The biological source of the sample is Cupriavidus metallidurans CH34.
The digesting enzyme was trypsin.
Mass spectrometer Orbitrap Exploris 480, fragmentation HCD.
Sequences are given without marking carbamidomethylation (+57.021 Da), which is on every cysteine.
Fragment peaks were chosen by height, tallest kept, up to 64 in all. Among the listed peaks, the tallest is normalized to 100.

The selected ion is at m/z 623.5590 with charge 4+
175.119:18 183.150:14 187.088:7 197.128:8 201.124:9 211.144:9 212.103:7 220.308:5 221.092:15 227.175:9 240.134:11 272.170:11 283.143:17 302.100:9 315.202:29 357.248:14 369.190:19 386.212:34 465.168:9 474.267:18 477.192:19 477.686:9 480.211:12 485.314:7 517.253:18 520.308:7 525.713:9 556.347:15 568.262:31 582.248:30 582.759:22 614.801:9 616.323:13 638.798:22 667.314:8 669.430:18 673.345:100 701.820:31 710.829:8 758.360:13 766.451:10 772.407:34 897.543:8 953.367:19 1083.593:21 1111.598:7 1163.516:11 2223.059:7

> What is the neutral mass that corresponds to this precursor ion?
By the relation M = (m/z − 1.00728) × 4, M is 2490.207 Da.

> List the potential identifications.
SACSHHLCPIIGSLWVGVMPNR (firm)

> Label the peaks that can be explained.
y1 175.119
internal PI-CO 183.150
internal SL 201.124
internal PI 211.144
internal PN 212.103
internal II 227.175
y3-NH3 369.190
y3 386.212
b8++ 477.192
y4 517.253
b9++ 525.713
b10++ 582.248
y5 616.323
b11++ 638.798
b12++ 667.314
y6 673.345
b13-H2O++ 701.820
b13++ 710.829
b14-H2O++ 758.360
y7 772.407
b8 953.367
b10 1163.516